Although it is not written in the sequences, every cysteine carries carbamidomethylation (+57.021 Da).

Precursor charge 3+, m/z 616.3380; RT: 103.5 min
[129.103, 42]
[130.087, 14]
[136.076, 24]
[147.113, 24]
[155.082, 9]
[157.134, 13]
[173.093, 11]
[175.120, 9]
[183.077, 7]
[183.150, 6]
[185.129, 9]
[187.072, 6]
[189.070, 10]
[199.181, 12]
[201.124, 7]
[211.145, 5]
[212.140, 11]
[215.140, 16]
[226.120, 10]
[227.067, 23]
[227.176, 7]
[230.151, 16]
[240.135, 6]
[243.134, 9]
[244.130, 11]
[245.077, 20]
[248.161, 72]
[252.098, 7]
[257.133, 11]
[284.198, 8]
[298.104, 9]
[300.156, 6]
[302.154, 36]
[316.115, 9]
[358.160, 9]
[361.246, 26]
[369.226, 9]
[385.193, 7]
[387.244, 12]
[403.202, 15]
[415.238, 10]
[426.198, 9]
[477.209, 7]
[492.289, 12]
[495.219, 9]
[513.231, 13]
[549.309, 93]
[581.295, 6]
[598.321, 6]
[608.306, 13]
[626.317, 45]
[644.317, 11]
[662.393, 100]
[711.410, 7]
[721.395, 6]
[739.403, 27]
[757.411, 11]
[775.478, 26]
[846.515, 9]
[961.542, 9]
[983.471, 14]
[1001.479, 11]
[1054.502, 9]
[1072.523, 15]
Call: EADKSLIEDAILGMITK [confident, 98%]
Modifications: none
Formula: C80H139N19O28S
Calculated monoisotopic mass: 1845.9758 Da
Precursor mass error: +8.9 ppm
Intensity explained: 82%
Backbone bonds with an ion: 11 of 16
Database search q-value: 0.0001
From protein: Zinc ribbon domain protein (KsCSTR_46720, Q1PW64)
Location: 101-117
Protein's organism: Kuenenia stuttgartiensis
Residues whose order the peaks leave open: E1-D3, K4-I7
Assigned peaks: 129.103 -> y1-H2O+, 130.087 -> y1-NH3+, 147.113 -> y1+, 157.134 -> int AI-CO, 173.093 -> a2+, 183.077 -> b2-H2O+, 185.129 -> int AI, 187.072 -> int AD, 189.070 -> int GM, 199.181 -> int LI-CO, 201.124 -> int SL, 215.140 -> int IT, 227.067 -> int ED-H2O, 227.176 -> int LI, 230.151 -> y2-H2O+, 243.134 -> int IE, 244.130 -> int DK, 245.077 -> int ED, 248.161 -> y2+, 284.198 -> int ILG, 298.104 -> b3-H2O+, 300.156 -> int DAI, 302.154 -> int LGM, 316.115 -> b3+, 358.160 -> int IED, 361.246 -> y3+, 403.202 -> int GMIT, 415.238 -> int ILGM, 426.198 -> b4-H2O+, 492.289 -> y4+, 513.231 -> b5-H2O+, 549.309 -> y5+, 626.317 -> b6-H2O+, 662.393 -> y6+, 739.403 -> b7-H2O+, 757.411 -> b7+, 775.478 -> y7+, 846.515 -> y8+, 961.542 -> y9+, 983.471 -> b9-H2O+, 1001.479 -> b9+, 1054.502 -> b10-H2O+, 1072.523 -> b10+

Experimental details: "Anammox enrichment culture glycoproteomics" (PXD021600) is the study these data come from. The study covers Candidatus Kuenenia stuttgartensis and Candidatus Brocadia sapporoensis. Recorded for this sample: material: enrichment culture biomass. Peptides were generated by digestion with trypsin. Acquisition details: instrument Q Exactive, fragmentation HCD.